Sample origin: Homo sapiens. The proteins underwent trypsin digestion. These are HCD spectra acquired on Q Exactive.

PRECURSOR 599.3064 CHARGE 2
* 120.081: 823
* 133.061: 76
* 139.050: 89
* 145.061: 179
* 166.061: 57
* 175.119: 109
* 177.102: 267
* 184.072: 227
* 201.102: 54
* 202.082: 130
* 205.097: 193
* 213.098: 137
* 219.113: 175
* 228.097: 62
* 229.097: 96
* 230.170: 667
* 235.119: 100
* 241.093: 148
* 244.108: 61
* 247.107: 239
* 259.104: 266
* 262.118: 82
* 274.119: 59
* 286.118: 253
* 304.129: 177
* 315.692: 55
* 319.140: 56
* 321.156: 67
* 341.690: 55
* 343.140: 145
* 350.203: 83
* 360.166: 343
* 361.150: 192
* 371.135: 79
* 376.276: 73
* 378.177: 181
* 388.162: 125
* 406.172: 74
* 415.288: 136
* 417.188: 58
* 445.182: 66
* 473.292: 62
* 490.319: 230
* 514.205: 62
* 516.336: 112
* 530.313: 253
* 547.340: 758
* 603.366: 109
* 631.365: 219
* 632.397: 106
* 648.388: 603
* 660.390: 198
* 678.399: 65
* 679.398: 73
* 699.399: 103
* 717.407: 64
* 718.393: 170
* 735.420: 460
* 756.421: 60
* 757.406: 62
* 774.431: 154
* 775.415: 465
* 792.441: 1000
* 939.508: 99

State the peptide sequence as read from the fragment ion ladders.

The precursor has m/z 599.3064 and charge 2+, which gives a neutral mass of 1196.598 Da.

y series, C-terminal residue first, counted from water plus a proton (19.018):
y1 133.061: +114.043 = N
y2 490.319: +357.258 = K(+229.16)
y3 547.340: +57.021 = G
y4 648.388: +101.048 = T
y5 735.420: +87.032 = S
y6 792.441: +57.021 = G
y7 939.508: +147.067 = F
Final y -> MH+: 258.10 = possibly E + E

b fragments, read from the N-terminus, starting with one proton (1.007):
b2 145.061: +144.054 = a gap that may be G + S (this step gives no order)
b3 202.082: +57.021 = G
b4 259.104: +57.022 = G
b5 406.172: +147.068 = F

These singly charged ions give only part of the sequence: <gap 144.054>GGFGSTGK(+229.16)N.

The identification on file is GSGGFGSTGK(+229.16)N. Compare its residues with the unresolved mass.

The gap of 144.054 is GS, calculated 144.053.
The whole peptide comes to 1196.599 Da, against 1196.598 measured.

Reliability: 99%
Marked peaks:
133.06	y1 +N
490.32	y2 +K(+229.16)
547.34	y3 +G
648.39	y4 +T
735.42	y5 +S
792.44	y6 +G
939.51	y7 +F
145.06	b2 +GS
202.08	b3 +G
259.10	b4 +G
406.17	b5 +F
473.29	y2-NH3
530.31	y3-NH3
631.37	y4-NH3
717.41	y5-H2O
718.39	y5-NH3
774.43	y6-H2O
775.42	y6-NH3
184.07	b3-H2O
241.09	b4-H2O
388.16	b5-H2O
445.18	b6-H2O
378.18	a5
177.10	GF-CO internal
205.10	GF internal
262.12	GGF internal
319.14	GGFG internal
415.29	GK(+229.16) internal
516.34	TGK(+229.16) internal
603.37	STGK(+229.16) internal
120.08	imm(F)
230.17	cleaved tag